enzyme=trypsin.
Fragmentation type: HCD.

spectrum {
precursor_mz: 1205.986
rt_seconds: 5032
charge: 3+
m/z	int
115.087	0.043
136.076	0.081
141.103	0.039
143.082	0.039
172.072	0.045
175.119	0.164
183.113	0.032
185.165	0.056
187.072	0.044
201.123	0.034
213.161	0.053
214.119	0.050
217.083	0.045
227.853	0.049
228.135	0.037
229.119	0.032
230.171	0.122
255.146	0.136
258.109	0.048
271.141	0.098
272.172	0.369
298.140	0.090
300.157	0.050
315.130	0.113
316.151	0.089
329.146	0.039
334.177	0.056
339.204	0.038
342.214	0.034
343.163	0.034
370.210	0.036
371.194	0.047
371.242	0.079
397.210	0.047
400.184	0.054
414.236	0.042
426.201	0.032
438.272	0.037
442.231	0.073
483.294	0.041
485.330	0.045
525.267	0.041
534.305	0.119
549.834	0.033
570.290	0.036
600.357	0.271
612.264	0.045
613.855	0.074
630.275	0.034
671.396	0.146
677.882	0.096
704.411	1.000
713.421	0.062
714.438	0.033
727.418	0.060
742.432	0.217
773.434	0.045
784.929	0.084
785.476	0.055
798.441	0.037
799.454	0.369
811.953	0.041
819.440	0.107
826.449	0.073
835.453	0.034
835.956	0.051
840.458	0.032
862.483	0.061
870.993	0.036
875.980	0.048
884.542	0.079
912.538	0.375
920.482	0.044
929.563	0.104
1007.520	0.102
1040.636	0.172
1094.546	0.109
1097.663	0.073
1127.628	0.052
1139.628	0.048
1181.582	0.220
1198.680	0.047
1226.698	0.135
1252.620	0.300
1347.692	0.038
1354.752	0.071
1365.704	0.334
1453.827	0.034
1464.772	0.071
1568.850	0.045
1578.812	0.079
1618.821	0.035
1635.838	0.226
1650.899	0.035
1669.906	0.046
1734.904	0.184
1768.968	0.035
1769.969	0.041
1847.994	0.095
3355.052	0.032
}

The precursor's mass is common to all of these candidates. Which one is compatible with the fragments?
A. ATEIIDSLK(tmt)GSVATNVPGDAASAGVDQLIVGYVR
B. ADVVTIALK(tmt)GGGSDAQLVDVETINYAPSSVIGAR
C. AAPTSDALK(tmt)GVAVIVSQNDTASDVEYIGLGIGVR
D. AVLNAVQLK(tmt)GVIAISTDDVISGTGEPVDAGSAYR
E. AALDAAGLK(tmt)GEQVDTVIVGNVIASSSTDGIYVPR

E - AALDAAGLK(tmt)GEQVDTVIVGNVIASSSTDGIYVPR. Ion types: b and y; matched: 1 for A, 3 for B, 2 for C, 1 for D and 34 for E.

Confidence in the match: 99%
Peak identities: 115.09 = a(2), 136.08 = Y immonium, 143.08 = b(2), 172.07 = internal GN, 175.12 = y(1), 183.11 = internal TV-H2O, 185.17 = internal VI-CO, 187.07 = internal DA, 201.12 = internal TV, 213.16 = internal VI, 214.12 = internal NV, 217.08 = internal DT, 228.14 = internal QV, 229.12 = internal LD, 230.17 = intact tag, 255.15 = y(2)-NH3, 258.11 = internal EQ, 271.14 = internal VGN, 272.17 = y(2), 298.14 = internal VDT-H2O, 300.16 = internal ALD, 315.13 = internal GEQ, 316.15 = internal VDT, 334.18 = internal GIY, 343.16 = internal QVD, 370.21 = internal VGNV, 371.19 = b(4), 371.24 = y(3), 414.24 = a(5), 442.23 = b(5), 534.31 = y(4), 570.29 = b(7), 613.86 = b(11)++, 677.88 = b(12)++, 704.41 = y(6), 727.42 = b(13)++, 784.93 = b(14)++, 819.44 = y(7), 826.45 = b(15)-H2O++, 835.45 = b(15)++, 835.96 = b(15)++ isotope, 875.98 = b(16)-H2O++, 920.48 = y(8), 1007.52 = y(9), 1040.64 = b(9), 1094.55 = y(10), 1097.66 = b(10), 1181.58 = y(11), 1226.70 = b(11), 1252.62 = y(12), 1347.69 = y(13)-H2O, 1354.75 = b(12), 1365.70 = y(13), 1453.83 = b(13), 1464.77 = y(14), 1568.85 = b(14), 1578.81 = y(15), 1618.82 = y(16)-NH3, 1635.84 = y(16), 1669.91 = b(15), 1734.90 = y(17), 1768.97 = b(16), 1769.97 = b(16) isotope, 1847.99 = y(18)